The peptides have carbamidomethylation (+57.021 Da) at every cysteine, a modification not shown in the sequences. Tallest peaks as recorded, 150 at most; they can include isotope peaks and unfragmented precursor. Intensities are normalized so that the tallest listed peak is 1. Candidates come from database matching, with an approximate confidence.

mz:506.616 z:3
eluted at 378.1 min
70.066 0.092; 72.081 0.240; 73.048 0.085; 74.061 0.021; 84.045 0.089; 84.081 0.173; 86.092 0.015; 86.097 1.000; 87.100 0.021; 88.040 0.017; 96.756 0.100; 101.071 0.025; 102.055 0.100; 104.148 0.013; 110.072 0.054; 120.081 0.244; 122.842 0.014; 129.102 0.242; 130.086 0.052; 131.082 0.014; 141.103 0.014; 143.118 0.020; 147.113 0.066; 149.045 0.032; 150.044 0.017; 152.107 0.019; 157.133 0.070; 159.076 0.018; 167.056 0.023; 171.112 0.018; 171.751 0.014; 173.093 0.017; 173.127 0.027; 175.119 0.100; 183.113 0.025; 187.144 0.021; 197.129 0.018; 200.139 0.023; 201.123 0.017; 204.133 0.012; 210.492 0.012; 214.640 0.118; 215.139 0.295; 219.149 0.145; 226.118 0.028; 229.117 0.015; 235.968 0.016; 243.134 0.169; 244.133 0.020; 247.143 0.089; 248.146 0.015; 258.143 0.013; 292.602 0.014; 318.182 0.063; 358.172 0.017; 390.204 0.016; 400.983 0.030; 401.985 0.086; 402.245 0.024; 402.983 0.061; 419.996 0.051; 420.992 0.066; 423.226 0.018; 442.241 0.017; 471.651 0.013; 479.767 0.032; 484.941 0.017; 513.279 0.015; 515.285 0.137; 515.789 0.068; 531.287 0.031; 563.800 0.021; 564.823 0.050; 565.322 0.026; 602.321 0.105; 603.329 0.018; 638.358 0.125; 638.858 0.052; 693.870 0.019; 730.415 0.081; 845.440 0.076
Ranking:
1. LEFVALDKAENIR 99%
Mods: none; Theoretical neutral mass: 1516.8249 Da; Cleavages seen: 10 of 12; From protein: Phosphomannomutase (TRIADDRAFT_52968, B3RMY2); Protein positions: 141-153; Observed mass: 1516.826 Da; Residues the ladder does not order: L1-E2, N11-I12
Peak labels: 86.097 is immonium L/I, 215.139 is a2+, 120.081 is immonium F, 72.081 is immonium V, 84.081 is immonium K-NH3, 243.134 is b2+, 219.149 is int. FV-CO, 515.285 is y9++, 638.358 is y11++, 602.321 is y5+, 102.055 is immonium E, 175.119 is y1+, 84.045 is immonium E-H2O, 247.143 is int. FV, 730.415 is y6+, 845.440 is y7+, 515.789 is y9++ isotope, 318.182 is int. FVA, 638.858 is y11++ isotope, 564.823 is y10++, 479.767 is y8++, 531.287 is y4+, 565.322 is y10++ isotope, 402.245 is y3+, 200.139 is int. KA, 87.100 is immonium L/I isotope, 143.118 is int. VA-CO, 693.870 is y12-H2O++, 423.226 is y7++, 171.112 is int. VA, 603.329 is y5+ isotope, 201.123 is int. LD-CO, 88.040 is immonium D, 390.204 is b3+, 248.146 is int. FV isotope, 229.117 is int. LD, 513.279 is y4-H2O+

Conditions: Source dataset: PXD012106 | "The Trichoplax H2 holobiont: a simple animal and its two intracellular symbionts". The biological source of the sample is Trichoplax sp. H2. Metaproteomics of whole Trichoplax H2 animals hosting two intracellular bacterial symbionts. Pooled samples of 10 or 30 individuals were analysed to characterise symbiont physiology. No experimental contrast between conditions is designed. Experimental condition: material: whole animals. Protease for the digest: trypsin. Spectra were recorded on Q Exactive using HCD fragmentation.